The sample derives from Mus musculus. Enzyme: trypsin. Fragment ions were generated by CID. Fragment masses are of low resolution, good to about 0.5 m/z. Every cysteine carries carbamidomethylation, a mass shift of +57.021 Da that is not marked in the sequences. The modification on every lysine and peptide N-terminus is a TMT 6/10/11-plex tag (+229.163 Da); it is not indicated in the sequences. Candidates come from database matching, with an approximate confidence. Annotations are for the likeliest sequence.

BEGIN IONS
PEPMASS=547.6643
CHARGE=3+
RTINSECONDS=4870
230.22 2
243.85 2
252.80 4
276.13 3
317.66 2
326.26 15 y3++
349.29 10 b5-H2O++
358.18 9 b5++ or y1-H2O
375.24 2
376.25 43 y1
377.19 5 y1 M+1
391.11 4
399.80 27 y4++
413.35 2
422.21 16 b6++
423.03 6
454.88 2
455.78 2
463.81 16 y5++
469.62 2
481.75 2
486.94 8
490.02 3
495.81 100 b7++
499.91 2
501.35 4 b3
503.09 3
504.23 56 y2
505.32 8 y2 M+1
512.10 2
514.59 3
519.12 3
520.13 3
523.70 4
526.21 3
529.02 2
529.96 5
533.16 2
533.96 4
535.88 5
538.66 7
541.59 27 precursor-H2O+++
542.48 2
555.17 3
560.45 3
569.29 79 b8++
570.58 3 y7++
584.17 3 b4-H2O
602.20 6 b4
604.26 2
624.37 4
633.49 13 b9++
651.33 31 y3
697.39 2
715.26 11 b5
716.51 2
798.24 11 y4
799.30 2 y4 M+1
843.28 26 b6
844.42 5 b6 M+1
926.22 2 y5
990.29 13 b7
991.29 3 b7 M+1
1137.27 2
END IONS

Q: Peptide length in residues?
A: A total of 10 residues.

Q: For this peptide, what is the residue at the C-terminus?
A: Lysine, written K.

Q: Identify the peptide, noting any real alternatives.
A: SALTIQFFQK (99%)

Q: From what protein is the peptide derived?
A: Ras-related protein M-Ras (Mras, O08989), residues 27 to 36.

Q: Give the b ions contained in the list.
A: b3, b4, b5, b6, b7, b8 and b9.

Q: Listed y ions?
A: y1, y2, y3, y4, y5 and y7.